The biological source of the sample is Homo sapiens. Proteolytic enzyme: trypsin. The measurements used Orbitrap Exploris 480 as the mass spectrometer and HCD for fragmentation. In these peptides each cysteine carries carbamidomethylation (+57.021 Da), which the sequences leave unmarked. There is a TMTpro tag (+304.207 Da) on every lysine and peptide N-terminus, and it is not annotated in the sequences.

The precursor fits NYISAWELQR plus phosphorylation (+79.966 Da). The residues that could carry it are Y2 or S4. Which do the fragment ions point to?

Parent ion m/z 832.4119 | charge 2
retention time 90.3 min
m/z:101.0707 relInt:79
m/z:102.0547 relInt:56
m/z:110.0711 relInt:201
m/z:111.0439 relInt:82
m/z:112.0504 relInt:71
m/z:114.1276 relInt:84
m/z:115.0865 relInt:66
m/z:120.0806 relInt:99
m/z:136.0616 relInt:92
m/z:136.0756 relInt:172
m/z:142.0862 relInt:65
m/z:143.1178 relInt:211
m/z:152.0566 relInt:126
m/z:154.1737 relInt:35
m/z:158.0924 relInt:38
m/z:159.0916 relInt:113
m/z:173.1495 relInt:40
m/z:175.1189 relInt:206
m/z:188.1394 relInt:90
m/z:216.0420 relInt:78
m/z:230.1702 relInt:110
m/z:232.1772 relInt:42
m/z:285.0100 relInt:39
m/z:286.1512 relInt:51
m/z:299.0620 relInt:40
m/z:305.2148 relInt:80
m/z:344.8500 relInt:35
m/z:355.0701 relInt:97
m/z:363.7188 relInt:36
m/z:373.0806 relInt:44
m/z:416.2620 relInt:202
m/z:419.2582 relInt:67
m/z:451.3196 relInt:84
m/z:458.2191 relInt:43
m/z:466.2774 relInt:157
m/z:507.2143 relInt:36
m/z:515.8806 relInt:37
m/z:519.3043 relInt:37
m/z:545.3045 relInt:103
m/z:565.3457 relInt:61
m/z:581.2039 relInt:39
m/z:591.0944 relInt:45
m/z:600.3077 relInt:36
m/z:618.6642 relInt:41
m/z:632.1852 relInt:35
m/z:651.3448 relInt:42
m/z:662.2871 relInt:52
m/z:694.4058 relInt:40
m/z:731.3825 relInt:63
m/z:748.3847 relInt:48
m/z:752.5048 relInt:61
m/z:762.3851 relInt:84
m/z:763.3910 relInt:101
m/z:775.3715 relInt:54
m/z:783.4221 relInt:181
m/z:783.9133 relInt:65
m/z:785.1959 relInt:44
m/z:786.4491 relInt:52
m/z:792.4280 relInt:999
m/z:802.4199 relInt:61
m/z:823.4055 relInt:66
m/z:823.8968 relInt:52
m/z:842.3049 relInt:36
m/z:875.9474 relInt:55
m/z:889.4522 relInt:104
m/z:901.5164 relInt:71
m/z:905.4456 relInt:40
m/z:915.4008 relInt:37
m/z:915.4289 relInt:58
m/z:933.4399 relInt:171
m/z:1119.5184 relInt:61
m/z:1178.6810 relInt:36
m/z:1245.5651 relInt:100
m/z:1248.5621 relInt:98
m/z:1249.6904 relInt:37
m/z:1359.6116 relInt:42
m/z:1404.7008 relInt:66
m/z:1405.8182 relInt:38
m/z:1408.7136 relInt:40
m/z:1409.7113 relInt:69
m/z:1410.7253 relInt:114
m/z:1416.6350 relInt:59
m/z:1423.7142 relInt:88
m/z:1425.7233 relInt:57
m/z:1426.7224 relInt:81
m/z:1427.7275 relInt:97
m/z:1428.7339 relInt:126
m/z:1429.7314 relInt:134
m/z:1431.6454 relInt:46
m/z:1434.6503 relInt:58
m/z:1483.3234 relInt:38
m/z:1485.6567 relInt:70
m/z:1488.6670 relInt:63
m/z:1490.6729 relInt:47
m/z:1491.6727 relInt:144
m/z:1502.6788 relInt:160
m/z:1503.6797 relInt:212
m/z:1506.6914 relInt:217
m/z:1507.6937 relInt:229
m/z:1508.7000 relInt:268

NY(+79.97)ISAWELQR, with Y2 as the site. It is Y2, and not S4, that fits b2 at 662.2871, b3 at 775.3715 and y7 at 889.4522.

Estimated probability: 99%
Identified fragments: 101.0707 is Q immonium | 102.0547 is E immonium | 136.0756 is Y immonium | 158.0924 is y1-17 | 159.0916 is W immonium | 175.1189 is y1 | 216.0420 is Y(ph) immonium | 286.1512 is y2-17 | 305.2148 is whole tag | 416.2620 is y3 | 419.2582 is b1 | 545.3045 is y4 | 662.2871 is b2 | 731.3825 is y5 | 775.3715 is b3 | 783.4221 is prec-98^2 | 802.4199 is y6 | 823.4055 is prec-18^2 | 823.8968 is prec-17^2 | 889.4522 is y7 | 905.4456 is a5 | 915.4289 is b5-18 | 933.4399 is b5 | 1119.5184 is b6 | 1245.5651 is y9 | 1248.5621 is b7